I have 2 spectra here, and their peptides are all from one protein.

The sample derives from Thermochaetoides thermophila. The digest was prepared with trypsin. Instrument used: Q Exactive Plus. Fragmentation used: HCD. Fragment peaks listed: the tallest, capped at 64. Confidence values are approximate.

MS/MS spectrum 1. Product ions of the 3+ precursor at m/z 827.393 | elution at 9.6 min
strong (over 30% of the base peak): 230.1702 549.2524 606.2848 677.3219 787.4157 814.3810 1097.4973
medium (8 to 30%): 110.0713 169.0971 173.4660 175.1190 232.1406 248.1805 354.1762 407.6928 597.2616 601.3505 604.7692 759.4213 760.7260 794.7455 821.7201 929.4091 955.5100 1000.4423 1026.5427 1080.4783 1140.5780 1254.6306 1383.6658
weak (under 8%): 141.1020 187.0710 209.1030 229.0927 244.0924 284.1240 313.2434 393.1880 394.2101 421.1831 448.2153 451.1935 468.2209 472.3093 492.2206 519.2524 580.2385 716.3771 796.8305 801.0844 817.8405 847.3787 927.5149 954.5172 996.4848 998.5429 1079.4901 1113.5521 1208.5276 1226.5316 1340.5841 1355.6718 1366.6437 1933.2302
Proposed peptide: ADENK[TMT6plex]PAANNEPADHASASEGR
Confidence in the match: confident, 99%
Fragment annotation:
175.1190: y(1) +R
232.1406: y(2) +G
448.2153: y(4) +SE
519.2524: y(5) +A
606.2848: y(6) +S
677.3219: y(7) +A
814.3810: y(8) +H
407.6928: y(8)++
929.4091: y(9) +D
1000.4423: y(10) +A
1097.4973: y(11) +P
549.2524: y(11)++
1226.5316: y(12) +E
1340.5841: y(13) +N
847.3787: y(17)++
187.0710: b(2) +AD
787.4157: b(5) +ENK[TMT6plex]
394.2101: b(5)++
955.5100: b(7) +PA
1026.5427: b(8) +A
1140.5780: b(9) +N
1254.6306: b(10) +N
1383.6658: b(11) +E
1079.4901: y(11)-H2O
1080.4783: y(11)-NH3
1208.5276: y(12)-H2O
604.7692: y(12)-H2O++
1366.6437: b(11)-NH3
759.4213: a(5)
927.5149: a(7)
998.5429: a(8)
1355.6718: a(11)
821.7201: precursor-NH3+++
141.1020: int PA-CO
169.0971: int PA
209.1030: int HA
229.0927: int NN
244.0924: int EN
284.1240: int PAD
354.1762: int PAAN
421.1831: int PADH
468.2209: int PAANN
472.3093: int NK[TMT6plex]
492.2206: int PADHA
597.2616: int PAANNE
601.3505: int ENK[TMT6plex]
716.3771: int DENK[TMT6plex]
110.0713: imm. H
230.1702: intact tag

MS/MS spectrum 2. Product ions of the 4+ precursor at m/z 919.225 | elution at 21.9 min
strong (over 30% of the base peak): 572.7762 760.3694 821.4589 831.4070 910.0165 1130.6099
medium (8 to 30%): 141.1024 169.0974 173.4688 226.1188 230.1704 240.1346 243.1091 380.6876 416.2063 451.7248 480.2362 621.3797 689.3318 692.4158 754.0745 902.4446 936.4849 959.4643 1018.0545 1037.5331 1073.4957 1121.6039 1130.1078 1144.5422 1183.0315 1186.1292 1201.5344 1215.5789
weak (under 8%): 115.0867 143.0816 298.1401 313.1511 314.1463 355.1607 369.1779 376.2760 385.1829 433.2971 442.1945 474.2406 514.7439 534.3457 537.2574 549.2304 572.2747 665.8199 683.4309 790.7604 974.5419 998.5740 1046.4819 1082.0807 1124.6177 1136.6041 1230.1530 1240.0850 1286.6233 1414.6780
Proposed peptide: [TMT6plex]-EDSGAAAAGNAAAQPQSEPLK[TMT6plex]DVTN[Deamidated]EASTGK[TMT6plex]
Confidence in the match: confident, 99%
Fragment annotation:
376.2760: y(1) +K[TMT6plex]
433.2971: y(2) +G
534.3457: y(3) +T
621.3797: y(4) +S
692.4158: y(5) +A
821.4589: y(6) +E
936.4849: y(7) +N[Deamidated]
1037.5331: y(8) +T
1136.6041: y(9) +V
910.0165: y(13)++
974.5419: y(14)++ +E
1018.0545: y(15)++ +S
1082.0807: y(16)++ +Q
1130.6099: y(17)++ +P
754.0745: y(17)+++
1230.1530: y(19)++ +AQ
474.2406: b(2) +[TMT6plex]-ED
689.3318: b(5) +SGA
760.3694: b(6) +A
831.4070: b(7) +A
902.4446: b(8) +A
959.4643: b(9) +G
1144.5422: b(11) +NA
1215.5789: b(12) +A
1286.6233: b(13) +A
1414.6780: b(14) +Q
1121.6039: y(17)-H2O++
1186.1292: y(18)-NH3++
115.0867: int AA-CO
143.0816: int AA
226.1188: int QP
243.1091: int AGN
313.1511: int PQS
314.1463: int AAGN
442.1945: int PQSE
683.4309: int PLK[TMT6plex]D
230.1704: intact tag

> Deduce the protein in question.
RRM domain-containing protein (CTHT_0034440, G0S6C7, Chaetomium thermophilum).

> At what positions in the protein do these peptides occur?
ADENKPAANNEPADHASASEGR (32-53), EDSGAAAAGNAAAQPQSEPLKDVTNEASTGK (183-213).

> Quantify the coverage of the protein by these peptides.
The peptides include 53 of the 369 residues of the protein (14%).